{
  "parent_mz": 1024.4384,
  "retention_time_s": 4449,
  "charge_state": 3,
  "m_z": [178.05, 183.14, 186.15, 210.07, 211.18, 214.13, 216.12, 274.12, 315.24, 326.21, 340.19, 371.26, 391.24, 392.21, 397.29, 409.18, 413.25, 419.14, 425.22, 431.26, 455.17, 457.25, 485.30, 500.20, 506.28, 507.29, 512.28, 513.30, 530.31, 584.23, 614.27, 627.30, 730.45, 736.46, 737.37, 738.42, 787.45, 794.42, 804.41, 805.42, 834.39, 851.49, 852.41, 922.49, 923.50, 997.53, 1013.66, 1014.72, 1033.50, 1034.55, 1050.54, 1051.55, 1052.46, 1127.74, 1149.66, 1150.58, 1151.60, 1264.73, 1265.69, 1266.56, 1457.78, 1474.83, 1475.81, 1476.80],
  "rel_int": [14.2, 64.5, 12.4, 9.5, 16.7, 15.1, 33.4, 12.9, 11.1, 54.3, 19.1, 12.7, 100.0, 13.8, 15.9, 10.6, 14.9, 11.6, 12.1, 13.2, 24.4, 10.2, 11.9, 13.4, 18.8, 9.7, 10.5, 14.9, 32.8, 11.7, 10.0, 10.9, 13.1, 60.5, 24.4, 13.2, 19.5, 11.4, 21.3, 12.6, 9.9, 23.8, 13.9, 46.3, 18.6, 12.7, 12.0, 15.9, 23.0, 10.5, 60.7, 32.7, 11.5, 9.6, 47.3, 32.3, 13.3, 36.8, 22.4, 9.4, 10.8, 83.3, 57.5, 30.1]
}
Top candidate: TNTNVNC[Carbamidomethyl]PIEC[Carbamidomethyl]FM[Oxidation]PLDVQADTEDSRE
Probability: 99%
Modifications: carbamidomethylation on C7, carbamidomethylation on C11 and oxidation on M13 | Chemical formula: C124H195N35O50S3 | Backbone bonds with an ion: 14 of 25 | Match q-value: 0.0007 | Measured neutral mass: 3070.293 Da | Order taken from the database: T1-N2, T3-N4, N6-C7, P8-I9, E10-M13, P14-L15, T21-E22, S24-E26
Peaks accounted for: 216.12: b_2 | 391.24: y_3 | 392.21: y_3 13C | 413.25: b_4-H2O | 431.26: b_4 | 506.28: y_4 | 512.28: b_5-H2O | 513.30: b_5-NH3 | 530.31: b_5 | 627.30: b_6-NH3 | 736.46: y_6 | 737.37: y_6 13C | 787.45: b_7-NH3 | 804.41: b_7 | 805.42: b_7 13C | 834.39: y_7-NH3 | 851.49: y_7 | 852.41: y_7 13C | 922.49: y_8 | 923.50: y_8 13C | 997.53: b_9-NH3 | 1014.72: b_9 | 1033.50: y_9-NH3 | 1034.55: y_9-NH3 13C | 1050.54: y_9 | 1051.55: y_9 13C | 1149.66: y_10 | 1150.58: y_10 13C | 1264.73: y_11 | 1265.69: y_11 13C | 1457.78: y_13-NH3 | 1474.83: y_13 | 1475.81: y_13 13C

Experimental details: The enzyme used for digestion was trypsin. Fragmented using HCD. MS2 resolution: low (0.5 m/z tolerance).